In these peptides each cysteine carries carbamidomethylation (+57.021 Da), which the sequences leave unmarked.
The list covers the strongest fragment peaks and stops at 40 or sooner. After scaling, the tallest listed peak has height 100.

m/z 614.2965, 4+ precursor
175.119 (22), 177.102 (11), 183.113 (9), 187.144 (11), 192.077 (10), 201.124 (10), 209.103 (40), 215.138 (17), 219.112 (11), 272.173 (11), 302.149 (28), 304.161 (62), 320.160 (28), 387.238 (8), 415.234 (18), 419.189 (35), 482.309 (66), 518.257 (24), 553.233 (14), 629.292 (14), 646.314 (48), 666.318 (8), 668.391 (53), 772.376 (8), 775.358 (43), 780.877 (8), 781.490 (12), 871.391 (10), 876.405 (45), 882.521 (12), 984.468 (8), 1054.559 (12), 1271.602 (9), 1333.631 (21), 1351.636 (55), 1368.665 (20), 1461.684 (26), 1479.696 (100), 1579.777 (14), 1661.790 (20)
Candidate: AHTQDLLDRWDQVTEQVDER
How sure: 0.99
Other candidates: none
Elemental formula: C103H160N32O38; Mass error: -0.1 ppm; From protein: Calponin-homology (CH) domain-containing protein (NEMVEDRAFT_v1g211305, A7SF38); Order taken from the database: A1-H2, T3-D5, L7-D8, R9-D11
Assigned peaks:
175.119 22 y(1)+
177.102 11 unknown
183.113 9 int VT-H2O
187.144 11 unknown
192.077 10 unknown
201.124 10 int VT
209.103 40 b(2)+
215.138 17 unknown
219.112 11 unknown
272.173 11 unknown
302.149 28 unknown
304.161 62 y(2)+
320.160 28 unknown
387.238 8 unknown
415.234 18 unknown
419.189 35 y(3)+
482.309 66 unknown
518.257 24 y(4)+
553.233 14 b(5)+
629.292 14 y(5)-NH3+
646.314 48 y(5)+
666.318 8 b(6)+
668.391 53 unknown
772.376 8 unknown
775.358 43 y(6)+
780.877 8 y(12)++
781.490 12 unknown
871.391 10 unknown
876.405 45 y(7)+
882.521 12 unknown
984.468 8 unknown
1054.559 12 unknown
1271.602 9 unknown
1333.631 21 b(11)-H2O+
1351.636 55 b(11)+
1368.665 20 unknown
1461.684 26 b(12)-H2O+
1479.696 100 b(12)+
1579.777 14 unknown
1661.790 20 b(14)-H2O+

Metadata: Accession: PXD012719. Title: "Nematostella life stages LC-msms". Organism of origin: Nematostella vectensis. The peptides come from proteins digested with trypsin. Mass spectrometer: Q Exactive. Note that fragments of known charge are reported as if singly charged.